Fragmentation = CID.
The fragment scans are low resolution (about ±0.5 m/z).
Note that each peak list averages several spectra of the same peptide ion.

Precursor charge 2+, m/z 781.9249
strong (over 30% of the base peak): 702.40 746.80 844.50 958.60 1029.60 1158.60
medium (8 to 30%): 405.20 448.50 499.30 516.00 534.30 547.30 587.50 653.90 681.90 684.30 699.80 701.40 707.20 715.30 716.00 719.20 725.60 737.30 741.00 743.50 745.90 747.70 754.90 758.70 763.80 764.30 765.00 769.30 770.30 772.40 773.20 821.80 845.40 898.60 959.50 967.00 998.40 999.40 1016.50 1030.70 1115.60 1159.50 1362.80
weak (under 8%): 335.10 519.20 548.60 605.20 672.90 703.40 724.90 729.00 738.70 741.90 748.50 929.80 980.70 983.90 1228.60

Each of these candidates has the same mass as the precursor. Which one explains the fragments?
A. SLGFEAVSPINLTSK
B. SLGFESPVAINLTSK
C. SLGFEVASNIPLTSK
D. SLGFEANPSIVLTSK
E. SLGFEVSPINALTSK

Answer: D, SLGFEANPSIVLTSK. Matches among the b and y ions: 14 for A, 13 for B, 12 for C, 18 for D and 13 for E.

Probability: 99%
Matched peaks: y8 844.50; y10 1029.60; y9 958.60; y11 1158.60; b7-NH3 702.40; y5 547.30; y8 13C 845.40; p-H2O 2+ 773.20; b7-H2O 701.40; y11 13C 1159.50; y9 13C 959.50; b7 719.20; y13 2+ 681.90; b11 1115.60; y10 13C 1030.70; b10 1016.50; b10-H2O 998.40; b4 405.20; y13 1362.80; b5 534.30; b7-NH3 13C 703.40; y13-H2O 2+ 672.90; y14 2+ 738.70; b6 605.20; y3 335.10; b12 1228.60